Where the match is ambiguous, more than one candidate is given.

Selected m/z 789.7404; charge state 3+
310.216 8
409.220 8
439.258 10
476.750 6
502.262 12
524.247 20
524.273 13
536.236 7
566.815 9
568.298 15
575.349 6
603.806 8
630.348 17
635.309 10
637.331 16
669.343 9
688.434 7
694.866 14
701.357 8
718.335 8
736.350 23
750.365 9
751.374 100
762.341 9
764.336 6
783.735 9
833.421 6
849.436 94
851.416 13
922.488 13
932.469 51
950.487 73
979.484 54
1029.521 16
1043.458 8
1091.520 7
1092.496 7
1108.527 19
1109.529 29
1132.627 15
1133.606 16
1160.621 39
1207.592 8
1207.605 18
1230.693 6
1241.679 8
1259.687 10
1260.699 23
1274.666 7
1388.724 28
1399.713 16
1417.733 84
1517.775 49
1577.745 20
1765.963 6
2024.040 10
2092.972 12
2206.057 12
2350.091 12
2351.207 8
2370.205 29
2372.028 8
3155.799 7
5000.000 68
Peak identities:
y3	409.22
y4	524.25
y5	637.33
y6	751.37
y8	979.48
y9	1108.53
y10	1207.59
y12	1417.73
b6	750.37
b7	849.44
b8	950.49
b9^2	524.27
b10	1160.62
b11	1259.69
b11^2	630.35
b12	1388.72
b12^2	694.87
b13	1517.78
b16^2	922.49
y7-NH3	833.42
y12-H2O	1399.71
b8-H2O	932.47
b9-H2O	1029.52
b11-H2O	1241.68
a10	1132.63
precursor-H2O^3	783.74
internal PIVE	439.26
internal KDEY	536.24
internal PIVEE	568.30
Peptide: TIKDEYVTPIVEEVNLDYAR
Match probability: 99%
PTMs: none
Elemental formula: C106H167N25O36
Theoretical neutral mass: 2366.2006 Da
Precursor mass error: -0.5 ppm
Share of listed intensity explained: 64%
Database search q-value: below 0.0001
Residues the ladder does not order: T1-Y6, Y18-R20

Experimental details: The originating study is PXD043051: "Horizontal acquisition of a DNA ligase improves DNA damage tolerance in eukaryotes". Species of origin: Adineta vaga. Proteins were subjected to digestion with trypsin. These spectra were measured on timsTOF Pro.